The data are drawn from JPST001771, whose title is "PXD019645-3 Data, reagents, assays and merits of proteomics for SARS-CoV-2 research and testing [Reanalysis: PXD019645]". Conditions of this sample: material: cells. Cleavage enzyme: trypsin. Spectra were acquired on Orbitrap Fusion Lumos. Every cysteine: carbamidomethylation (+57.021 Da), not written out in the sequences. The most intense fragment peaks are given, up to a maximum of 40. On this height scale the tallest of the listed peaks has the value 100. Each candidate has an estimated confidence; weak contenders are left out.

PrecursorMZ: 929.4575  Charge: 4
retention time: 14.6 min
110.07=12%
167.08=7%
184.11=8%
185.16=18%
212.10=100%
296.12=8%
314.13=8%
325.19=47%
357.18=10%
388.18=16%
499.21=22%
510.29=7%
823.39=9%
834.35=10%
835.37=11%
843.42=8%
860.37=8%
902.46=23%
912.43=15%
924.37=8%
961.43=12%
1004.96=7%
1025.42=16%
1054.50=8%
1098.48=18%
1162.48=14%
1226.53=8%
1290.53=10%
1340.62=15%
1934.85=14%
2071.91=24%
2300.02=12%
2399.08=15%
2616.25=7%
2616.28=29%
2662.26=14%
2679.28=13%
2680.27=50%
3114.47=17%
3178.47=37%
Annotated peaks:
y23	2680.27
int. IPN	325.19
y28	3178.47
y17	2071.91
int. PSEGQ	499.21
a2	185.16
y9-CH4SO	1098.48
y28-CH4SO	3114.47
y8	1025.42
y20	2399.08
y23 2+	1340.62
y9	1162.48
y16	1934.85
y23-H2O	2662.26
imm(H)	110.07
y19	2300.02
y10	1290.53
int. PSE-H2O	296.12
int. PSE	314.13
y7	924.37
y7-CH4SO	860.37
y10-CH4SO	1226.53
y23-CH4SO	2616.25
int. PALVE	510.29
Call: VIPNLPSEGQPALVEVHSMEALLQHTSEQEEM(+15.99)R (good)
PTMs: oxidation on M32
Chemical formula: C158H256N44O55S2
Theoretical neutral mass: 3713.8029 Da
Intensity explained: 59%
Measured neutral mass: 3713.801 Da
Order taken from the database: V1-L5, P6-Q10, P11-L13, E15-V16, S18-L23, S27-R33